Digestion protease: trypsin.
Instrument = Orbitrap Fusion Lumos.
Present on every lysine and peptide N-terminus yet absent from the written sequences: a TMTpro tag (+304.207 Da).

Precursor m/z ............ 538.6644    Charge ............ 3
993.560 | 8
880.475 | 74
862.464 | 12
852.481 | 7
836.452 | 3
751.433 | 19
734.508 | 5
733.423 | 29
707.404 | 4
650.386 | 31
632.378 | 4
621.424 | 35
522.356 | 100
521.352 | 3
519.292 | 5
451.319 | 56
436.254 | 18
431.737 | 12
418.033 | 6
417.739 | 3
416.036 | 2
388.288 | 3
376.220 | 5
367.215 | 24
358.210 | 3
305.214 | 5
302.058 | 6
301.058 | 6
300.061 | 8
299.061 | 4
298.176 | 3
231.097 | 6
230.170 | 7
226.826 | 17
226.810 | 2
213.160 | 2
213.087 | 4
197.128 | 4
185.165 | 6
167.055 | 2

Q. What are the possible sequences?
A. {"MTLTEIVAK": 0.99}

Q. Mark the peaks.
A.
- y2, 522.356
- b5, 880.475
- y1, 451.319
- y3, 621.424
- b3, 650.386
- b4-H2O, 733.423
- b4, 751.433
- b1, 436.254
- b5-H2O, 862.464
- b6, 993.560
- a5, 852.481
- internal-TE, 231.097
- internal-IV-CO, 185.165
- b2-H2O, 519.292
- y4, 734.508
- cleaved tag, 305.214
- b3-H2O, 632.378
- internal-TE-H2O, 213.087
- internal-IV, 213.160

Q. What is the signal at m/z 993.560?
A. The ion b6 gives the peak at m/z 993.560; it corresponds to the first 6 residues (MTLTEI), charge 1+.

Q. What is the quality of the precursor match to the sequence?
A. The calculated m/z is 538.6646, so the error is -0.3 ppm.